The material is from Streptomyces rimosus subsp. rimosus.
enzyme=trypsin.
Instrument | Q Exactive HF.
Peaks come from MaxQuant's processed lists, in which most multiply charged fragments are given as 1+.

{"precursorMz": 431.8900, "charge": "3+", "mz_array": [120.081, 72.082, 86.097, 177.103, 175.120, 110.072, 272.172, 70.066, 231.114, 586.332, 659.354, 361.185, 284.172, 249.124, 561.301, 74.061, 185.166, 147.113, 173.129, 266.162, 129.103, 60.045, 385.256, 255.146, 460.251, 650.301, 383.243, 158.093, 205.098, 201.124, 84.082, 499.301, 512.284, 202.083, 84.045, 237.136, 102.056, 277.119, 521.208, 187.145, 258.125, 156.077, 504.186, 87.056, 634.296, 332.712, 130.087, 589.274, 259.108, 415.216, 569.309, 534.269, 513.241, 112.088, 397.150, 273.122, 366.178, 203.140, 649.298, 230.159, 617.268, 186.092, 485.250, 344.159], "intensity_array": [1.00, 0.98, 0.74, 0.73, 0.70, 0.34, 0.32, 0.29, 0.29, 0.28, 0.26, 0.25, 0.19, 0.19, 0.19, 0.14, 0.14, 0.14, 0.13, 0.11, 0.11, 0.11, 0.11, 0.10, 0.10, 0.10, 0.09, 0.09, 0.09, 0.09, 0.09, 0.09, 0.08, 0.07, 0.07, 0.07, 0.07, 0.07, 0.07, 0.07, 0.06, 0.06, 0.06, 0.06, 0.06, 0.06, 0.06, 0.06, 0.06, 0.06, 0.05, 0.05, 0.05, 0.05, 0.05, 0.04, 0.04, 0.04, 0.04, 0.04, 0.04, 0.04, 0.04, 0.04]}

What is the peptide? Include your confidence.
NGPHDLVTVADR (confidence 99%)

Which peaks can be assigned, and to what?
immonium P at 70.066, immonium V at 72.082, immonium T at 74.061, immonium L/I at 86.097, a1+ at 87.056, immonium H at 110.072, immonium R-NH3 at 112.088, y1-NH3+ at 158.093, y1+ at 175.120, y2-NH3+ at 273.122, y3-NH3+ at 344.159, y3+ at 361.185, int. HDL at 366.178, y4+ at 460.251, b5-NH3+ at 504.186, b5+ at 521.208, y5+ at 561.301, b6-NH3+ at 617.268, b6+ at 634.296

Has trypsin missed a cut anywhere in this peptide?
No site was missed.